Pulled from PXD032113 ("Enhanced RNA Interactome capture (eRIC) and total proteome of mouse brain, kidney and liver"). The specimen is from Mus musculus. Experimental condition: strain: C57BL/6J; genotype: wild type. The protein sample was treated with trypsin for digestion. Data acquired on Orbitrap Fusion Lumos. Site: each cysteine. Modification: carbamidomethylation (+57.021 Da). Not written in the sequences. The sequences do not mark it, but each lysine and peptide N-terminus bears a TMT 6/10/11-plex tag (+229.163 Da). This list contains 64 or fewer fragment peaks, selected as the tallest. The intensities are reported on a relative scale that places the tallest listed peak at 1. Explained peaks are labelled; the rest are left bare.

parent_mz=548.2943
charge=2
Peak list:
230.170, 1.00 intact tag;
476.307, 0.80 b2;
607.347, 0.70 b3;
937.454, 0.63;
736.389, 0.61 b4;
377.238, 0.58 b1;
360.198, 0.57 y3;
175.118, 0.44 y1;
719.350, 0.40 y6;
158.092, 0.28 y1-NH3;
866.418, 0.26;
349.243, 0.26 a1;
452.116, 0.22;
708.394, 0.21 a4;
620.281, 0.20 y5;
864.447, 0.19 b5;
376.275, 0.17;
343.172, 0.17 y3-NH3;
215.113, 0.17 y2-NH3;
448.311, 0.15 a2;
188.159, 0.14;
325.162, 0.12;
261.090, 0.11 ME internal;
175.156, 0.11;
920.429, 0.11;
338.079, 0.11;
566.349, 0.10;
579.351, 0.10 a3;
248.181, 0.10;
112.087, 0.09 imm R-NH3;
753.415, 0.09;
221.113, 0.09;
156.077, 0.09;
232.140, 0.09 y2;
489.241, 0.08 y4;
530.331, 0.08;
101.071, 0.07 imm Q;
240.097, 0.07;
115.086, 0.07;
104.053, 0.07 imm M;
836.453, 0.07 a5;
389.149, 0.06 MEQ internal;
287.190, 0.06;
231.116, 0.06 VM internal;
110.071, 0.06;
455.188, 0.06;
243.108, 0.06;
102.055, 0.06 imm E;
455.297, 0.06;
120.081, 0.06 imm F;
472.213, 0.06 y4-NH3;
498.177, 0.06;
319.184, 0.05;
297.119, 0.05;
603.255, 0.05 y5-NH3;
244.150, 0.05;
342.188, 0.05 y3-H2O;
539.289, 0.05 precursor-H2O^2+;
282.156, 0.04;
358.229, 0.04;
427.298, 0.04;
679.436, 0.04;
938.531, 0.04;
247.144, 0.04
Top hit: FVMEQGR - 0.99
Modifications: only the fixed ones
Chemical formula: C45[13C]4H79N12[15N]O13S
Monoisotopic mass: 1094.5746 Da
Bond coverage: 6 of 6
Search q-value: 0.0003
Protein: Fructose-1,6-bisphosphatase 1 (Fbp1, Q9QXD6)
Location: 17-23
Observed mass: 1094.574 Da
Order taken from the database: none